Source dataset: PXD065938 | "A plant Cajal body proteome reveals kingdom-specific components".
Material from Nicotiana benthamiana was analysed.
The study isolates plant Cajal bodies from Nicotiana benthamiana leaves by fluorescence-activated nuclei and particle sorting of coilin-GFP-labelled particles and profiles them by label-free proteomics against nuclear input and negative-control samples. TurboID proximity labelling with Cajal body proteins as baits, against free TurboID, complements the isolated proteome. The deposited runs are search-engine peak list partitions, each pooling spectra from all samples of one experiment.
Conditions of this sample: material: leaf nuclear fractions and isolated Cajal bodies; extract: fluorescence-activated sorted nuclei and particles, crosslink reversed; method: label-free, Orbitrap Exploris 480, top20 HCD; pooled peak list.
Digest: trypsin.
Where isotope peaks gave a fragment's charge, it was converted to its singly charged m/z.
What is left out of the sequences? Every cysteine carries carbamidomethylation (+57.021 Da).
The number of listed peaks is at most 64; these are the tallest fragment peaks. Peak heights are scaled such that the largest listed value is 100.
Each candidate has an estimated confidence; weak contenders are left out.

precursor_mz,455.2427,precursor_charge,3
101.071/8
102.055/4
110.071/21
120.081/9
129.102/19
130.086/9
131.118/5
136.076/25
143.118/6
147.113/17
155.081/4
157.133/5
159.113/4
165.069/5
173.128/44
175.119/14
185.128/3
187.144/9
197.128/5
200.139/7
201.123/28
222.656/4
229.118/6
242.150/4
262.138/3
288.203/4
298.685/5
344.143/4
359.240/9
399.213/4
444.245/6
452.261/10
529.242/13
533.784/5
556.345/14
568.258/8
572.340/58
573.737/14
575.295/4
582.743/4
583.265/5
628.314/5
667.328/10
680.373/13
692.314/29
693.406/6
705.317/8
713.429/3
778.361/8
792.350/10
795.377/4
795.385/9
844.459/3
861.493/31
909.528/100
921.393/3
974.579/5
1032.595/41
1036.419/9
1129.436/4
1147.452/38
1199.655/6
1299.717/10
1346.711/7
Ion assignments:
147.113: y1
556.345: y5
693.406: y6
861.493: y8
974.579: y9
129.102: y1-H2O
130.086: y1-NH3
1199.655: y11-NH3
101.071: immonium Q
110.071: immonium H
Interpretation: M[Oxidation]QNLPAHPQALK (90%)
Modifications: oxidation on M1; Chemical formula: C59H98N18O17S; Monoisotopic mass: 1362.7078 Da; Error: -1.1 ppm; Matched intensity: 17%; Observed mass: 1362.706 Da; Order not fixed by the main ion series: M1-N3, P5-A6, P8-L11